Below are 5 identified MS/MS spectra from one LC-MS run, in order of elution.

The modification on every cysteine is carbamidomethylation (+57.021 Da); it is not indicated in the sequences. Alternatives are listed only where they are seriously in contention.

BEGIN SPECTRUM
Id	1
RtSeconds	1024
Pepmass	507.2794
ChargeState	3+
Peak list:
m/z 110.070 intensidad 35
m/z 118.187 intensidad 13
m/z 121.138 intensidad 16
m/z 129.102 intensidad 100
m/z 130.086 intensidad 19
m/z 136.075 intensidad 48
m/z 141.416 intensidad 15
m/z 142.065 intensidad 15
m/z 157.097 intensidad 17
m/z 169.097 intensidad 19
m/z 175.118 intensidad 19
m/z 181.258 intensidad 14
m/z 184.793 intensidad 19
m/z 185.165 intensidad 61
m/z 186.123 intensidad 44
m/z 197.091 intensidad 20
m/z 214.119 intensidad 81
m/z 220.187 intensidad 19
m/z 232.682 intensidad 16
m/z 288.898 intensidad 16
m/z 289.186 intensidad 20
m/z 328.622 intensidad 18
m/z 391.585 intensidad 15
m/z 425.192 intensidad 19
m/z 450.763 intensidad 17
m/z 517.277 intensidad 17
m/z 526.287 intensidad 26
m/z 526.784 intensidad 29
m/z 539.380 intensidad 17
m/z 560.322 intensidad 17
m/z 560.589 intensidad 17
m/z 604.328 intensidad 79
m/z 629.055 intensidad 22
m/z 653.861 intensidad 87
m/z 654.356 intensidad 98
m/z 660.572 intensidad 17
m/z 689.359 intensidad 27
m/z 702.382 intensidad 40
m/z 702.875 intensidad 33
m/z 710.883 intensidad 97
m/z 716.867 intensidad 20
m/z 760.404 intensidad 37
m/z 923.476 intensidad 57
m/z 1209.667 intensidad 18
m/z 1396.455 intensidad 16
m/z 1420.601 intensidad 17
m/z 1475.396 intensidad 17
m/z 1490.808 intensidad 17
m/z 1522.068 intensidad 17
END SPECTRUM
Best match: VNVGVKYAEKQER, very strong
Peaks accounted for: 129.102: internal VG-CO, 136.075: imm Y, 157.097: internal VG, 175.118: y1, 186.123: a2, 197.091: b2-NH3, 214.119: b2, 517.277: y8-H2O++, 526.287: y8++, 526.784: y8++ M+1, 560.322: y4, 604.328: y10++, 653.861: y11++, 689.359: y5, 710.883: y12++, 760.404: y6, 923.476: y7

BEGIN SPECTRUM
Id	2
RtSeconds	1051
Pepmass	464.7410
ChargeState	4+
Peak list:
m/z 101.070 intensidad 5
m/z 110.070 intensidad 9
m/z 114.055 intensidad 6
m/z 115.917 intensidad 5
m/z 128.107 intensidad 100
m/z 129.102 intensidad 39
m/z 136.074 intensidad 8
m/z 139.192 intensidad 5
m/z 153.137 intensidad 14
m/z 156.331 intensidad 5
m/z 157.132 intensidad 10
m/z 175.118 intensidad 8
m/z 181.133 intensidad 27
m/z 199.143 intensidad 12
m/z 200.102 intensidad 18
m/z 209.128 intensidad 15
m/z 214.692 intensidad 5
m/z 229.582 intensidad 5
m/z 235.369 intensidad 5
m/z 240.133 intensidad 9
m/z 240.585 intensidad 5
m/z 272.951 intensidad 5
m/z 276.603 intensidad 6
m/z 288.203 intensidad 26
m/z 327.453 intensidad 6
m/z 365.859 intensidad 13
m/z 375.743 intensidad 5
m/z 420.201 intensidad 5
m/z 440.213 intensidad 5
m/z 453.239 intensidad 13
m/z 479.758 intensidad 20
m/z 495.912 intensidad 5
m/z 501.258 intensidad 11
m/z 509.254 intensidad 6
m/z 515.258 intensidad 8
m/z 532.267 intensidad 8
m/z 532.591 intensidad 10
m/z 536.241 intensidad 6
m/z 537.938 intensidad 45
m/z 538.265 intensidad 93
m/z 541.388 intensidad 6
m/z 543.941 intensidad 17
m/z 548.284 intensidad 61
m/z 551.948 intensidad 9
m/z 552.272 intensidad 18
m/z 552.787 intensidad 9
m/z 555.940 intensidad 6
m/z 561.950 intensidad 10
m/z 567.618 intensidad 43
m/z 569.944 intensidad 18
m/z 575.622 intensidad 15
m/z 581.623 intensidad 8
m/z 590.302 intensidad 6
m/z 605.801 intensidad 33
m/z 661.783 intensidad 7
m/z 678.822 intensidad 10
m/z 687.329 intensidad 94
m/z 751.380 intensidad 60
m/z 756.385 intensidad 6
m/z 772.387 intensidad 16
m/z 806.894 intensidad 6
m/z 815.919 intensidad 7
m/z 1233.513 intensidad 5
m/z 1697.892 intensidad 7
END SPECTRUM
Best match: [Acetyl]-LAQKYDHQREQELR, very strong
Peaks accounted for: 101.070: imm Q, 110.070: imm H, 128.107: a1, 136.074: imm Y, 175.118: y1, 199.143: a2, 200.102: internal AQ, 209.128: y3++, 288.203: y2, 365.859: y8+++, 479.758: y7++, 501.258: y11+++, 543.941: y12+++, 548.284: y8++, 567.618: y13+++, 605.801: y9++, 678.822: y10-NH3++, 687.329: y10++, 751.380: y11++, 806.894: y12-NH3++

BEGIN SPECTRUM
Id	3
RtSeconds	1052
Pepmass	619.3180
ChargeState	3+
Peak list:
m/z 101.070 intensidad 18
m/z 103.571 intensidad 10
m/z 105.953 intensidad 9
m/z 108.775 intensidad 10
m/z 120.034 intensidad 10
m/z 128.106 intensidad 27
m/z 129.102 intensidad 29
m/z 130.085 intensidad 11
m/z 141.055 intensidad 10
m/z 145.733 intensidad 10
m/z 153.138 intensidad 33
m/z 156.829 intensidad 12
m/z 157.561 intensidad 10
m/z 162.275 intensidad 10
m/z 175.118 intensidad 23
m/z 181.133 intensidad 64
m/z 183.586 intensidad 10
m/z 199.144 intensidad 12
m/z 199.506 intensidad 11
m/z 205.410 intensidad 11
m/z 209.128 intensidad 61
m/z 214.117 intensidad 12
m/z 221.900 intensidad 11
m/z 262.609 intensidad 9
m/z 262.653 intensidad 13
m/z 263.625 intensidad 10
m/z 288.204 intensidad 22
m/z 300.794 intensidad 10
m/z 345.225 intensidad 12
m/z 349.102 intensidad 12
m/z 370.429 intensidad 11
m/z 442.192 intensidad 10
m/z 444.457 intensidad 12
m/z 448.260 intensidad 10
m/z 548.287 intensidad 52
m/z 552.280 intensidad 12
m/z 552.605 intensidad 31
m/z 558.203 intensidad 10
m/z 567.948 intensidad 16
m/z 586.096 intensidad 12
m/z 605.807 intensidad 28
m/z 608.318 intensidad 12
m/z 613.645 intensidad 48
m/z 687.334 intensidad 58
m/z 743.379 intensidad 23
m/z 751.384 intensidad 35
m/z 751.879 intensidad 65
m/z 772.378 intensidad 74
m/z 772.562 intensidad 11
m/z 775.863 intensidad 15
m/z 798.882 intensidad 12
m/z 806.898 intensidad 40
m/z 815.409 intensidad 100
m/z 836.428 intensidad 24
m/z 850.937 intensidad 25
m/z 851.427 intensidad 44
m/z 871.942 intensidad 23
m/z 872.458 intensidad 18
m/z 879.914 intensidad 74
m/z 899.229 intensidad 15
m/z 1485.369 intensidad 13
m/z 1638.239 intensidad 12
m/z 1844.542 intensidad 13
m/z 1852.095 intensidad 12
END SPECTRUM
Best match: [Acetyl]-LAQKYDHQREQELR, very strong
Peaks accounted for: 101.070: imm Q, 128.106: a1, 175.118: y1, 199.144: a2, 209.128: y3++, 288.204: y2, 548.287: y8++, 605.807: y9++, 613.645: precursor-NH3+++, 687.334: y10++, 743.379: b6-H2O, 751.384: y11++, 775.863: b12-H2O++, 806.898: y12-NH3++, 815.409: y12++, 850.937: y13++

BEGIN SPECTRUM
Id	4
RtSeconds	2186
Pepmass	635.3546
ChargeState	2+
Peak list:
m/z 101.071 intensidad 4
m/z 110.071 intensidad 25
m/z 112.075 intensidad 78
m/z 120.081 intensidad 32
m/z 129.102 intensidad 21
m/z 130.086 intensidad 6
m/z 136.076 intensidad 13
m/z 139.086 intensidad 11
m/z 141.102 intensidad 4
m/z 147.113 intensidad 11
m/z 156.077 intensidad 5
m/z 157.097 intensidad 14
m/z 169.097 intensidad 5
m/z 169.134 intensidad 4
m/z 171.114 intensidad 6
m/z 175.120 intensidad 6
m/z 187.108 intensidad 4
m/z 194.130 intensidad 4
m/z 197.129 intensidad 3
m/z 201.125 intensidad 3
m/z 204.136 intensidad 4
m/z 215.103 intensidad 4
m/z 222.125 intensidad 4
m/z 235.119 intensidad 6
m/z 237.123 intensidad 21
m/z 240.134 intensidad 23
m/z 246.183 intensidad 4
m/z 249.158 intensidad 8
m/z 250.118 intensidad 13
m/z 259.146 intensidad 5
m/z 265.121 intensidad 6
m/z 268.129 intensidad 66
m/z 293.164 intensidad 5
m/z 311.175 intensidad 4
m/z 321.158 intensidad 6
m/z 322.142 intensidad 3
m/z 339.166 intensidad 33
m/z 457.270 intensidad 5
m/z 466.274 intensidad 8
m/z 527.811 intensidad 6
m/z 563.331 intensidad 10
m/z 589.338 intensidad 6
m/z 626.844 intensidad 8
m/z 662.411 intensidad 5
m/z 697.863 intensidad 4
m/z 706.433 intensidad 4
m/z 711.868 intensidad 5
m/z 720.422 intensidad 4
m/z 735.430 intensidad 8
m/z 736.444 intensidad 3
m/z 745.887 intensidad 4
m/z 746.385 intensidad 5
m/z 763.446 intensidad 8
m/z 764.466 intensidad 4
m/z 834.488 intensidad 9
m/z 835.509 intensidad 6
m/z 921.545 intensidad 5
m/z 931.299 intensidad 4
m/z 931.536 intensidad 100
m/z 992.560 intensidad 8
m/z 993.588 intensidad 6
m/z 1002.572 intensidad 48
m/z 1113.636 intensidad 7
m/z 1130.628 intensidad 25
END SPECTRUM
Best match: [Acetyl]-PQAPATVGLAFR, strong
Peaks accounted for: 101.071: imm Q, 112.075: a1, 120.081: imm F, 129.102: internal VG-CO, 141.102: internal AP-CO, 157.097: internal VG, 169.097: internal AP, 171.114: internal GL, 175.120: y1, 201.125: internal TV, 240.134: a2, 250.118: b2-H2O, 268.129: b2, 311.175: a3, 321.158: b3-H2O, 322.142: b3-NH3, 339.166: b3, 457.270: y9-H2O++, 466.274: y9++, 563.331: y5, 626.844: precursor-NH3++, 746.385: b8-H2O, 763.446: y7, 834.488: y8, 931.536: y9, 1002.572: y10, 1130.628: y11

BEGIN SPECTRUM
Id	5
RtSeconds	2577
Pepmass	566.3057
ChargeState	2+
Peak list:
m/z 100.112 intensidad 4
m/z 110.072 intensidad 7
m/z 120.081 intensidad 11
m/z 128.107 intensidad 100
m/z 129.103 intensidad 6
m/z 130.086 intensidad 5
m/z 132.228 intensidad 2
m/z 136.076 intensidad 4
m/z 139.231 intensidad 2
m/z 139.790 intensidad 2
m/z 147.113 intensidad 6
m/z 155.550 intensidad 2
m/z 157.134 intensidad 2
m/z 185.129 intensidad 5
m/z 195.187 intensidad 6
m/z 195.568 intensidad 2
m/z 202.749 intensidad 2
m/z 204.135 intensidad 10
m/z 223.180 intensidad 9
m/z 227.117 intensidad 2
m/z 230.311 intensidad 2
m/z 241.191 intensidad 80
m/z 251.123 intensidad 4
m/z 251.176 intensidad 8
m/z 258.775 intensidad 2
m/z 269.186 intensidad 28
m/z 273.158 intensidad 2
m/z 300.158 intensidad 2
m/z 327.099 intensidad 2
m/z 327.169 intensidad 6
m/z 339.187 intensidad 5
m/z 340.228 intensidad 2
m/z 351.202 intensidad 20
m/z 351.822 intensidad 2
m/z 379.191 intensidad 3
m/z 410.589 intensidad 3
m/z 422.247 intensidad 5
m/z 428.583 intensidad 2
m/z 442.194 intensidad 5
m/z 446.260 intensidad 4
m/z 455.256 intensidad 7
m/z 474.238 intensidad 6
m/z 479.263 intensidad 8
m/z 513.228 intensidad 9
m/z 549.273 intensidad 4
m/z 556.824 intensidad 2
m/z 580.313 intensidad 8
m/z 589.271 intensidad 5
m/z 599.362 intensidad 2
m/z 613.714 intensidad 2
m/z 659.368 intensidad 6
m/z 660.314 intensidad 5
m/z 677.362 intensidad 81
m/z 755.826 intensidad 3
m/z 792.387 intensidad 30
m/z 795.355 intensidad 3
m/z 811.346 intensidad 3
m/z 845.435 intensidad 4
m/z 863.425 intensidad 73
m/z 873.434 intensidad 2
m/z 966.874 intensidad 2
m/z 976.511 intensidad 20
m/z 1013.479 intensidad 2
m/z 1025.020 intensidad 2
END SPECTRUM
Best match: [Acetyl]-LLADPTGAFGK, very strong
Peaks accounted for: 120.081: imm F, 128.107: a1, 129.103: y1-H2O, 130.086: y1-NH3, 147.113: y1, 157.134: internal LA-CO, 185.129: internal LA, 204.135: y2, 241.191: a2, 251.176: b2-H2O, 269.186: b2, 300.158: internal LAD, 327.169: internal PTGA, 339.187: y7++, 340.228: b3, 351.202: y3, 422.247: y4, 455.256: b4, 474.238: internal PTGAF, 479.263: y5, 580.313: y6, 677.362: y7, 792.387: y8, 863.425: y9, 976.511: y10

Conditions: Biological source: Homo sapiens. The peptides come from proteins digested with trypsin. Fragmentation = HCD.